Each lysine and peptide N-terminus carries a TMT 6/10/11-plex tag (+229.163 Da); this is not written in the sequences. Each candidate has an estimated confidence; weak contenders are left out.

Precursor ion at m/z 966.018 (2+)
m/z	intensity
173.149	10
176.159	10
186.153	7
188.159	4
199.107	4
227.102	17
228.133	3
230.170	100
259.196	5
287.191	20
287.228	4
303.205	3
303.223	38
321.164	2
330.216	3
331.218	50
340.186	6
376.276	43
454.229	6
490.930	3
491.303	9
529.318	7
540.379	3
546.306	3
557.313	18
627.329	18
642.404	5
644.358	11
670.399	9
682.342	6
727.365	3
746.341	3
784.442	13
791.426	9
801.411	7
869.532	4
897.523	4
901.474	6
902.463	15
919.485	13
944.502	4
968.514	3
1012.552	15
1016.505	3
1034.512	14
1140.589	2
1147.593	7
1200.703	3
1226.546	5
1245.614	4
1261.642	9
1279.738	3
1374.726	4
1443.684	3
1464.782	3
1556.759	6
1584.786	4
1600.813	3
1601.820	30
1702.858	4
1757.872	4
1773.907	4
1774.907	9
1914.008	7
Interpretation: TPELNLDQFH[Oxidation]DK
Assignment confidence: probable, 90%
Formula: C80[13C]8H137N19[15N]2O27 | Backbone bonds with an ion: 10 of 11 | From protein: Calnexin (CANX, P24643) | Taxon: Canis lupus | Precursor neutral mass: 1930.021 Da | Stretches of unproven order: P2-E3
Peak annotations: [(199.107, "PE-CO internal"), (227.102, "PE internal"), (228.133, "LN internal"), (230.170, "tag ion"), (303.223, "a1"), (331.218, "b1"), (340.186, "PEL internal"), (376.276, "y1"), (454.229, "PELN internal"), (491.303, "y2"), (529.318, "a3"), (557.313, "b3"), (627.329, "y3-NH3"), (642.404, "a4"), (644.358, "y3"), (670.399, "b4"), (682.342, "PELNLD internal"), (784.442, "b5"), (791.426, "y4"), (869.532, "a6"), (897.523, "b6"), (901.474, "y5-H2O"), (902.463, "y5-NH3"), (919.485, "y5"), (1012.552, "b7"), (1016.505, "y6-H2O"), (1034.512, "y6"), (1147.593, "y7"), (1261.642, "y8"), (1374.726, "y9"), (1600.813, "y11")]

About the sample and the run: organism=Canis lupus familiaris. The sample: strain: MDCK-II. Digestion was done with trypsin. MS used: Orbitrap Fusion Lumos.